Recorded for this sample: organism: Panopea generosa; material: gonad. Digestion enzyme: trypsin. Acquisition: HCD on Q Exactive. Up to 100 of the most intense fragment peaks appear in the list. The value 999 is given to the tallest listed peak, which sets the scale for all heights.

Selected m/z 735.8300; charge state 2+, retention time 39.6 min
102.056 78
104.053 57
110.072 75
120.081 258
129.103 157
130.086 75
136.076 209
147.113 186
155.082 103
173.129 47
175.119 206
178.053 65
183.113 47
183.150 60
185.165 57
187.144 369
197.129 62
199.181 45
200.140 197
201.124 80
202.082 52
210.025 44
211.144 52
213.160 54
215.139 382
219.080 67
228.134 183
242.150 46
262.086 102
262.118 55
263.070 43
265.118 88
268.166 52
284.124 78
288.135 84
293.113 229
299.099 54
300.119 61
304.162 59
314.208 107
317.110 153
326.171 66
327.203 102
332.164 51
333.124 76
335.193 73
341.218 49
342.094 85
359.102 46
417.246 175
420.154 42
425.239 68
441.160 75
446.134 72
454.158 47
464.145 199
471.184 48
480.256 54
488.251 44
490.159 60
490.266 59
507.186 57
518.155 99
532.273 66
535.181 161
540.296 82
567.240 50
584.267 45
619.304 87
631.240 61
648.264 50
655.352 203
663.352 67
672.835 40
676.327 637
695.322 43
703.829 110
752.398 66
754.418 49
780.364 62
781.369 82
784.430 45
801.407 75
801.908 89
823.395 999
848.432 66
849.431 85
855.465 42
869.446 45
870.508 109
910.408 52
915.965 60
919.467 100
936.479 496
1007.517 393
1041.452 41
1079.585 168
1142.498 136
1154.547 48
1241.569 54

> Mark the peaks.
102.056 imm E; 104.053 imm M; 120.081 imm F; 175.119 y1; 299.099 b3-H2O; 304.162 y2; 317.110 b3; 332.164 internal-M[Oxidation]AL; 333.124 internal-NM[Oxidation]A; 420.154 internal-SNM[Oxidation]A; 446.134 b4-H2O; 464.145 b4; 471.184 b5-CH4SO; 507.186 a5; 518.155 b5-NH3; 535.181 b5; 584.267 b6-CH4SO; 619.304 y5; 631.240 b6-NH3; 648.264 b6; 676.327 y6; 703.829 precursor-CH4SO++; 823.395 y7; 936.479 y8; 1007.517 y9; 1154.547 y10

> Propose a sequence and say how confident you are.
DSNM[Oxidation]ALFGTDVER - 99%

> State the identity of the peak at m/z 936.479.
The ion observed at m/z 936.479 is y8. It represents the last 8 residues (LFGTDVER), charge 1+.

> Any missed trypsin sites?
No missed sites.